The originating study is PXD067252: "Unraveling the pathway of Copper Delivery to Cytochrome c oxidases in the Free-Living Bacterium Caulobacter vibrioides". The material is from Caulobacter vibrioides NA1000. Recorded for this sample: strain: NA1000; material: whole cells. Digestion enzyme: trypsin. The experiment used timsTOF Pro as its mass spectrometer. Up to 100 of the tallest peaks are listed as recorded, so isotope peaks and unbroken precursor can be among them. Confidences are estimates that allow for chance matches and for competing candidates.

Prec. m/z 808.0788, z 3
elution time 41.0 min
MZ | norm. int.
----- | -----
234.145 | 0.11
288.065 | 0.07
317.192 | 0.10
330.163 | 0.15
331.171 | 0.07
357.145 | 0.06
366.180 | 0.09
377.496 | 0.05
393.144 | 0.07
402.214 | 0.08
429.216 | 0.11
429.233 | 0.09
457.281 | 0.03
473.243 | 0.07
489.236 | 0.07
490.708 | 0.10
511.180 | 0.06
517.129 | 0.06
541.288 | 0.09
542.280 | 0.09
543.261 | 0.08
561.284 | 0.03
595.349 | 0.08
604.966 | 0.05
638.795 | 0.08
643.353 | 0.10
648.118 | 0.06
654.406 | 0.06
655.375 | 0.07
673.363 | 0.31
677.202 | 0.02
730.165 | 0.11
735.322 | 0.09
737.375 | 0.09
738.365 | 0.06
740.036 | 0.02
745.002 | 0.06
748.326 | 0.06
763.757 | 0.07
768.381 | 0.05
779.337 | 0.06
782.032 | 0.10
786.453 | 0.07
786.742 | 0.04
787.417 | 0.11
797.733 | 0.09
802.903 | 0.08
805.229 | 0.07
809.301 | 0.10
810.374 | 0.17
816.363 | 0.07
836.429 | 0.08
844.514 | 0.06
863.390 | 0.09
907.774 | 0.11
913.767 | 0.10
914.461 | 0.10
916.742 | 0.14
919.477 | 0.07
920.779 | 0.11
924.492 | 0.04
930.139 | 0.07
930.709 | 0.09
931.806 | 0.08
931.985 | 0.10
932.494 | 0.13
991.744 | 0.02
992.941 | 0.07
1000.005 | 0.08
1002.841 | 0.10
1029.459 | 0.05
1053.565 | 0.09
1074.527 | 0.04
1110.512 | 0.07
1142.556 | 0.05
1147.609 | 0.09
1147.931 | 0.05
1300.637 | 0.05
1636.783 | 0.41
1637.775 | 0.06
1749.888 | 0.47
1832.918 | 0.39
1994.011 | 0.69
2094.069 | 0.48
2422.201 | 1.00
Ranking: {"DTIVMILYGGNQDLRPETATSK": "90%"}
Mods: none | Molecular formula: C104H172N28O36S | Calculated monoisotopic mass: 2421.2210 Da | Precursor error: -2.6 ppm | Explained intensity: 31% | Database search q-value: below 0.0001 | From protein: TonB-dependent outer membrane receptor (CCNA_02792, A0A0H3CBJ1) | Measured neutral mass: 2421.215 Da | Residues whose order the peaks leave open: D1-I3, G9-T20, S21-K22
Peak annotations:
y18: 1994.011
y16: 1749.888
y15: 1636.783
b6: 673.363
y15-NH3^2: 810.374
b3: 330.163
y17^2 isotope: 932.494
y2: 234.145
y17^2: 931.985
b4: 429.233
y14^2: 737.375
b18-H2O^2: 1000.005
b15-H2O^2: 836.429
b7: 786.453
y15 isotope: 1637.775